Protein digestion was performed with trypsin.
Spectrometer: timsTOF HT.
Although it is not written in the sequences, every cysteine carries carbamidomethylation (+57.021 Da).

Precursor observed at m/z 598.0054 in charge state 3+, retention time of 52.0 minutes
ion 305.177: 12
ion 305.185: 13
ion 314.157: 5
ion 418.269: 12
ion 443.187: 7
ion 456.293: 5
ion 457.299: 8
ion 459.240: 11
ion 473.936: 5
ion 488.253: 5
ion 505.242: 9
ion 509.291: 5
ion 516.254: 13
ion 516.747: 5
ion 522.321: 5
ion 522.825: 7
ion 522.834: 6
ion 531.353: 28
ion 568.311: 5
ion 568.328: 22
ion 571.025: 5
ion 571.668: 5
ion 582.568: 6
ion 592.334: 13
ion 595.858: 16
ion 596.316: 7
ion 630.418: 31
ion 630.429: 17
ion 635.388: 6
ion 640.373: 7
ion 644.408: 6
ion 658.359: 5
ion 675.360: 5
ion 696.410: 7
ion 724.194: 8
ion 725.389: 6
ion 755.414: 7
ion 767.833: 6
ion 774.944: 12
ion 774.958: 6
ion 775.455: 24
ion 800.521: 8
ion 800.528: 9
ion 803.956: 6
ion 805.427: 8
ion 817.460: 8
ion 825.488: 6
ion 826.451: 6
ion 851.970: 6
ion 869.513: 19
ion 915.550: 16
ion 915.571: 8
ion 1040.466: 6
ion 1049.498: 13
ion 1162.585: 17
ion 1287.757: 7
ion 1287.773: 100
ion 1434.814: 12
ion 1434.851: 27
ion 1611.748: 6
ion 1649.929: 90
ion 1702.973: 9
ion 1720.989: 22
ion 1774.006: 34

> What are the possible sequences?
AATNFPFKDGIVLITGK, probability 0.99

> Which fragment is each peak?
ion	m/z
y(3)	305.185
y(4)	418.269
int PFKD	488.253
b(5)	505.242
b(10)-H2O^2	516.254
b(10)-NH3^2	516.747
y(10)^2	522.321
y(10)^2 isotope	522.825
y(5)	531.353
p-NH3^3	592.334
y(11)^2	595.858
y(6)	630.418
y(12)-H2O^2	635.388
int PFKDGI	658.359
y(14)^2	774.944
y(8)	800.521
y(16)-H2O^2	851.970
y(9)	915.550
b(10)	1049.498
b(11)	1162.585
y(12)	1287.773
y(13)	1434.851
y(15)	1649.929
y(16)-H2O	1702.973
y(16)	1720.989

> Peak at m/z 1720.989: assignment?
m/z 1720.989 is labelled y(16), which refers to the last 16 residues (ATNFPFKDGIVLITGK), charge 1+.